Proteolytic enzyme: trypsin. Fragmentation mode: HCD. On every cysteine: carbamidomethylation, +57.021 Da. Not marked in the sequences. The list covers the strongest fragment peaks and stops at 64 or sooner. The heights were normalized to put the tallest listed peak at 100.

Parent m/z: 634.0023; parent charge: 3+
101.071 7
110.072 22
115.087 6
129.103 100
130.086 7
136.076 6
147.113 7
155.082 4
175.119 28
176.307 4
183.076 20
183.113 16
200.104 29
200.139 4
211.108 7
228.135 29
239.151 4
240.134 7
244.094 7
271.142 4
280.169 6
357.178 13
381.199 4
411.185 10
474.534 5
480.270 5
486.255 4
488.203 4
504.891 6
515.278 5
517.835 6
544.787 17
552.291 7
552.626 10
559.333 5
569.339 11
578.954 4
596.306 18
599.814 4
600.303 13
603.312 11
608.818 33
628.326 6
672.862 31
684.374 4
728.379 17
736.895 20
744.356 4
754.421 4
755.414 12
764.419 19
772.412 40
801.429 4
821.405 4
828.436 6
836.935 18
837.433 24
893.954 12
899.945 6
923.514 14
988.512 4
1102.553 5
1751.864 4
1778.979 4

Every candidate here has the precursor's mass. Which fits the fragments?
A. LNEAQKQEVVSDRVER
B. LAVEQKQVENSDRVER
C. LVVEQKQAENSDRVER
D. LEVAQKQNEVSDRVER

The answer is A.

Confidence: 99%
Ion assignments: {"175.119": "y1", "559.333": "y4", "280.169": "y4^2", "381.199": "y6^2", "480.270": "y8^2", "544.787": "y9^2", "608.818": "y10^2", "672.862": "y11^2", "736.895": "y12^2", "772.412": "y13^2", "515.278": "y13^3", "836.935": "y14^2", "893.954": "y15^2", "596.306": "y15^3", "228.135": "b2", "357.178": "b3", "684.374": "b6", "599.814": "y10-H2O^2", "600.303": "y10-NH3^2", "728.379": "y12-NH3^2", "211.108": "b2-NH3", "411.185": "b4-NH3", "200.139": "a2", "628.326": "prec-NH3^3", "200.104": "AQ internal", "244.094": "NE internal", "101.071": "imm. Q", "837.433": "y14^2 iso1"}